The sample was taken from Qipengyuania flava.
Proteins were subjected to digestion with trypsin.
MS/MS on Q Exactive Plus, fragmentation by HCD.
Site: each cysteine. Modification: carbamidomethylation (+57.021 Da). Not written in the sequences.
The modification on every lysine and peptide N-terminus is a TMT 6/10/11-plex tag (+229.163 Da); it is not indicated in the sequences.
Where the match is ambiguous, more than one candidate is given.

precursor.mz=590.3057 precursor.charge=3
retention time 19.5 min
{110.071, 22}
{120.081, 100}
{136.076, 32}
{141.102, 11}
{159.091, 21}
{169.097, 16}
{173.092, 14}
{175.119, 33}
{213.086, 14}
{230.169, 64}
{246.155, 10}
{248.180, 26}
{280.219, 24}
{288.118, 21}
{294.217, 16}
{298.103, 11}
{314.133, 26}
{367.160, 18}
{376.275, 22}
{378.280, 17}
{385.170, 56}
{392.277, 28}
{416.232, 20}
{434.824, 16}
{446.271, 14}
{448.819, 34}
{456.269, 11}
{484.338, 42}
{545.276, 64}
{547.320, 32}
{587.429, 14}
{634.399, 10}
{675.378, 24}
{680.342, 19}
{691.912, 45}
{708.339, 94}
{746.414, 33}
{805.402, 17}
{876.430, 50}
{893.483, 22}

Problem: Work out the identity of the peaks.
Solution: 175.119 = y1+, 246.155 = y2+, 446.271 = y4+, 547.320 = y5+, 675.378 = y6+, 746.414 = y7+, 893.483 = y8+, 416.232 = b2+, 545.276 = b3+, 708.339 = b4+, 876.430 = b6+, 680.342 = a4+, 141.102 = internal PA-CO, 169.097 = internal PA, 120.081 = Imm-F, 136.076 = Imm-Y, 230.169 = cleaved tag

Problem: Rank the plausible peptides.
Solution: ADEYPAFAQTTVAR
Estimated confidence: near certain, 99%
Lower-ranked matches: none in contention

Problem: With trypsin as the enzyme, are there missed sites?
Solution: No, none.